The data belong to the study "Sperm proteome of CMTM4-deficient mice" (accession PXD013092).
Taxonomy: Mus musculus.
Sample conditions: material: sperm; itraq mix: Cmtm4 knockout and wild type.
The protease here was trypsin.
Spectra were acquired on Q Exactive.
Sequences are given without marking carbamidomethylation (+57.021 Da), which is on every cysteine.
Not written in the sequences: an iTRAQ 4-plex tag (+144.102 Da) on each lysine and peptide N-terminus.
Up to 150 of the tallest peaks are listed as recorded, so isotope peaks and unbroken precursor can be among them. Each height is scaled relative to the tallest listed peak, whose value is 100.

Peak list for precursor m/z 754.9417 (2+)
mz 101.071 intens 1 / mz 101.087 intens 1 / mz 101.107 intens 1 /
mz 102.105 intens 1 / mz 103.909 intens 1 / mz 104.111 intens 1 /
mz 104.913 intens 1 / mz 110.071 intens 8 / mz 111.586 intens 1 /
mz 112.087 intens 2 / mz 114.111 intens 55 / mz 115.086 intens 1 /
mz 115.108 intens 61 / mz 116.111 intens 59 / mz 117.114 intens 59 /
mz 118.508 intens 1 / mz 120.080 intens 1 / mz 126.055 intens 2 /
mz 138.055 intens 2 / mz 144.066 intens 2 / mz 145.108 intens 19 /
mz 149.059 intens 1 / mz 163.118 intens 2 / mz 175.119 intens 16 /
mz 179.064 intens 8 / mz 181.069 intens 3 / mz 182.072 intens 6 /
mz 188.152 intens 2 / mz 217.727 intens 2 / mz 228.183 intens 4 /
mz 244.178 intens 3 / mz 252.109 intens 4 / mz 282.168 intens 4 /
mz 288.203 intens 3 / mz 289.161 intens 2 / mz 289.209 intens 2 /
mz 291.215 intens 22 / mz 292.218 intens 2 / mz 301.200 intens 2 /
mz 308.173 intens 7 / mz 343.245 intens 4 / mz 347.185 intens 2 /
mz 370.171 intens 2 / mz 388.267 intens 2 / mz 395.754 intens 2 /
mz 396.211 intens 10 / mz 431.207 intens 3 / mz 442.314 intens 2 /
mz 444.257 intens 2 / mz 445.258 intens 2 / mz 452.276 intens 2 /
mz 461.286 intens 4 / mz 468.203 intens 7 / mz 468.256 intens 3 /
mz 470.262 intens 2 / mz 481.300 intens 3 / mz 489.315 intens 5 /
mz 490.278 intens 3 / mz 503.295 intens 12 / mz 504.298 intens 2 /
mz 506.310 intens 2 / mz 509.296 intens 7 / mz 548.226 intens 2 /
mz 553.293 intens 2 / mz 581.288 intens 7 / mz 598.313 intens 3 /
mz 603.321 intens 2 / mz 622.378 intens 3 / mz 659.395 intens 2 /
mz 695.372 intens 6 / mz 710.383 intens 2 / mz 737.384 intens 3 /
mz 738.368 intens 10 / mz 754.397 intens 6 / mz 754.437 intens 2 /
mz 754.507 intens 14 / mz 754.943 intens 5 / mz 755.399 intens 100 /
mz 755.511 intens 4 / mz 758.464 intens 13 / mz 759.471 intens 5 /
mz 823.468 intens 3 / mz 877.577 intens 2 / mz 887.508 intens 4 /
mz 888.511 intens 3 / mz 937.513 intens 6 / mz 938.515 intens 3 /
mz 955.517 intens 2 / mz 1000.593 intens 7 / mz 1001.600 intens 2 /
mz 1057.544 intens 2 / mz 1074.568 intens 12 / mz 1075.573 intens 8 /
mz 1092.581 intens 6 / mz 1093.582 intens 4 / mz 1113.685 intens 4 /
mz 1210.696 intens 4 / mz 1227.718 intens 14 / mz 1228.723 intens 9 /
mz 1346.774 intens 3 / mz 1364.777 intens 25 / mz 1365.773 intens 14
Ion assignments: y1+ +K at 291.215 | y3+ +PD at 503.295 | y4+ +R at 659.395 | y5+ +V at 758.464 | y6+ +E at 887.508 | y6++ at 444.257 | y7+ +I at 1000.593 | y8+ +L at 1113.685 | y9+ +N at 1227.718 | b1+ +H at 282.168 | b2+ +N at 396.211 | b3+ +L at 509.296 | b4+ +I at 622.378 | y9-NH3+ at 1210.696 | a3+ at 481.300 | p++ at 754.943 | int VRPD at 468.256 | int NLIE at 470.262 | immonium H at 110.071 | immonium R-NH3 at 112.087 | tag ion at 145.108 | tag reporter at 114.111 | tag reporter at 115.108 | tag reporter at 116.111 | tag reporter at 117.114 | y1+ isotope at 292.218 | y3+ isotope at 504.298 | y5+ isotope at 759.471 | y6+ isotope at 888.511 | y7+ isotope at 1001.600 | y9+ isotope at 1228.723
Plausible peptides:
1) HNLIEVRPDK 99%
Chemical formula: C61[13C]6H113N19[15N]2O18
Calculated mass: 1507.8714 Da
Intensity explained: 52%
Bonds covered: 8 of 9
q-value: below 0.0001